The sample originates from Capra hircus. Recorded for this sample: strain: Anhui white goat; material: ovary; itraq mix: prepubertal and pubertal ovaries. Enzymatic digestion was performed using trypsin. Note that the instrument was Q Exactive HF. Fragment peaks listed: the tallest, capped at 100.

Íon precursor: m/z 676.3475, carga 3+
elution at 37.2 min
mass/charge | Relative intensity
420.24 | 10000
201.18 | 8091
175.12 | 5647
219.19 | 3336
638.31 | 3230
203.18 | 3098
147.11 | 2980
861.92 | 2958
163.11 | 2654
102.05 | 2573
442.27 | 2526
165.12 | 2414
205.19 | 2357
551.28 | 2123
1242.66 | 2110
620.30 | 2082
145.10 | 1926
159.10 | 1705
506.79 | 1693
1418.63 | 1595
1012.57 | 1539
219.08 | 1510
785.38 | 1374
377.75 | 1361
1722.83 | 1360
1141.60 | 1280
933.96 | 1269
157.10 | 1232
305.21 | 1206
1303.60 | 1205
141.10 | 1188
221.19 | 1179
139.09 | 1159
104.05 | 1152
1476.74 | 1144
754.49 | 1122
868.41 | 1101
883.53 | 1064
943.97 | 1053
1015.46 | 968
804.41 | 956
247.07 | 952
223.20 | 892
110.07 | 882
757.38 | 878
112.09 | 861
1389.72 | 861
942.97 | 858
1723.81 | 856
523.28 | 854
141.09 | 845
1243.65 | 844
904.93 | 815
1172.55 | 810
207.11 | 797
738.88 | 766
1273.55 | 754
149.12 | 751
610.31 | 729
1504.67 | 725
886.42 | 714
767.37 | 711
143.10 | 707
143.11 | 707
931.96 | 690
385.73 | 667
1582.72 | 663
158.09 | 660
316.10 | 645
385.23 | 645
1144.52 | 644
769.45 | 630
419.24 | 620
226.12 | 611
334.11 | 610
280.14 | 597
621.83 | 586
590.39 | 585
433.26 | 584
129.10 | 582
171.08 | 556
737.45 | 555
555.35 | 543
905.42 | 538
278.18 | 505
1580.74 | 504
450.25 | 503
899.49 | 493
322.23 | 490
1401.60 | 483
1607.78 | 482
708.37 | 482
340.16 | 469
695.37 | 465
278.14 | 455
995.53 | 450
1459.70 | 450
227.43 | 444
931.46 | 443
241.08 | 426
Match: [+304.2054]-DMSFTEEEFK[+304.2054]R
Assignment confidence: 99%
PTMs: an iTRAQ 8-plex tag on the N-terminus and an iTRAQ 8-plex tag on K10 | Chemical formula: C75[13C]14H139N21[15N]2O28S | Monoisotopic mass: 2026.0291 Da | Share of listed intensity explained: 46% | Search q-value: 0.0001 | Precursor neutral mass: 2026.021 Da
Assignments:
175.12  y1
754.49  y3
377.75  y3(2+)
883.53  y4
442.27  y4(2+)
1012.57  y5
506.79  y5(2+)
1141.60  y6
1242.66  y7
621.83  y7(2+)
1389.72  y8
695.37  y8(2+)
1476.74  y9
738.88  y9(2+)
1607.78  y10
804.41  y10(2+)
420.24  b1
551.28  b2
638.31  b3
785.38  b4
886.42  b5
1015.46  b6
1144.52  b7
1273.55  b8
158.09  y1-NH3
590.39  y2-NH3
737.45  y3-NH3
433.26  y4-H2O(2+)
995.53  y5-NH3
620.30  b3-H2O
767.37  b4-H2O
868.41  b5-H2O
523.28  a2
610.31  a3
757.38  a4
219.08  int(MS)
102.05  immonium E
104.05  immonium M
112.09  immonium R-NH3
305.21  intact tag